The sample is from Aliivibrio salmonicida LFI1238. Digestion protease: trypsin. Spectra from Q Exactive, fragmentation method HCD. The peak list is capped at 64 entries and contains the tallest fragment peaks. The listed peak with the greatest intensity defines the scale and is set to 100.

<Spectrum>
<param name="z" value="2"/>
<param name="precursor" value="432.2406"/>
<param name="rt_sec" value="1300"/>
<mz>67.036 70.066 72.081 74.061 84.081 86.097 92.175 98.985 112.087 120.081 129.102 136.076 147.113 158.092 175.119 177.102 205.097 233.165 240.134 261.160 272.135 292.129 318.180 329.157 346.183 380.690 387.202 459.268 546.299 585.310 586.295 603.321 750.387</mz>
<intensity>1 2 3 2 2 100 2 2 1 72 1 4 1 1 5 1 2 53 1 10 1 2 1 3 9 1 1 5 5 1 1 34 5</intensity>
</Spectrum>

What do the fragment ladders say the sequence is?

Since the precursor at m/z 432.2406 has charge 2+, its neutral mass is 862.467 Da.

Reading from the C-terminal end, the y series starts at water plus a proton (19.018):
y1 175.119: +156.101 = R
y3 346.183: +171.064 = a gap that could be G + N
y4 459.268: +113.085 = L/I
y5 546.299: +87.031 = S
y6 603.321: +57.022 = G
y7 750.387: +147.066 = F
From the last y ion up to MH+: 113.09 = L/I

b series (read from the N-terminus; start 1.007, a proton):
b2 261.160: +260.153 = a gap that could be F + L/I
b3 318.180: +57.020 = G

The steps fix LFGSL[171.064 Da]R, where a mass stands for residues that they leave open. L is written for L/I.

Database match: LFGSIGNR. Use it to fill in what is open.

The gap of 171.064 is GN, calculated 171.064.
Its calculated mass is 862.466 Da, and the precursor gives 862.467.

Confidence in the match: confident
Peak assignments: 86.097 imm(L/I); 120.081 imm(F); 233.165 a2; 603.321 y6; 261.160 b2; 346.183 y3; 175.119 y1; 750.387 y7; 459.268 y4; 546.299 y5; 329.157 y3-17; 205.097 int. FG; 292.129 int. FGS; 318.180 b3; 272.135 y2-17; 177.102 int. FG-28; 585.310 y6-18; 158.092 y1-17; 387.202 b4-18; 586.295 y6-17; 112.087 imm(R-17)